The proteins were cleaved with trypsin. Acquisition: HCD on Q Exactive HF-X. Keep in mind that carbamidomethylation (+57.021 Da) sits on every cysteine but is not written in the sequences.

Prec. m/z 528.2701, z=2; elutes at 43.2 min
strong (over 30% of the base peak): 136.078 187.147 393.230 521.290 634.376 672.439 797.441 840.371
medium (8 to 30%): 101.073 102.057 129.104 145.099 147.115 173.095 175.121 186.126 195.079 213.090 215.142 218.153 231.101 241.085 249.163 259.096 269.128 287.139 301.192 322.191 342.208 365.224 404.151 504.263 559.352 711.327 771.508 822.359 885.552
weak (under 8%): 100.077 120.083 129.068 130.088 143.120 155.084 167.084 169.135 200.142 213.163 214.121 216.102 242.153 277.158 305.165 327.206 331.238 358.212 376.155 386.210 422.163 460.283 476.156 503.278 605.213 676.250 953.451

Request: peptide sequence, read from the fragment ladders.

At charge 2+, a precursor m/z of 528.2701 gives a neutral mass of 1054.526 Da.

y fragments, read from the C-terminus, starting with one water and one proton (19.018):
y1 175.121: +156.103 = R
y2 322.191: +147.070 = F
y3 393.230: +71.039 = A
y4 521.290: +128.060 = Q
y5 634.376: +113.086 = L/I
y6 797.441: +163.065 = Y
Final y -> MH+: 258.09 = possibly E + E

b fragments, read from the N-terminus, starting with one proton (1.007):
b2 259.096: +258.089 = possibly E + E
b3 422.163: +163.067 = Y

From these steps alone: [258.089]YLQAFR. I and L are not distinguished.

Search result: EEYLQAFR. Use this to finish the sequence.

EE weighs 258.085, for the gap of 258.089.
The peptide's calculated mass is 1054.508 Da.

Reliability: 0.99
Identified fragments:
101.073 → immonium Q
102.057 → a1
120.083 → immonium F
136.078 → immonium Y
175.121 → y1
231.101 → a2
241.085 → b2-18
242.153 → int. LQ
249.163 → int. YL-28
259.096 → b2
277.158 → int. YL
305.165 → y2-17
322.191 → y2
393.230 → y3
404.151 → b3-18
422.163 → b3
503.278 → y4-18
504.263 → y4-17
521.290 → y4
634.376 → y5
797.441 → y6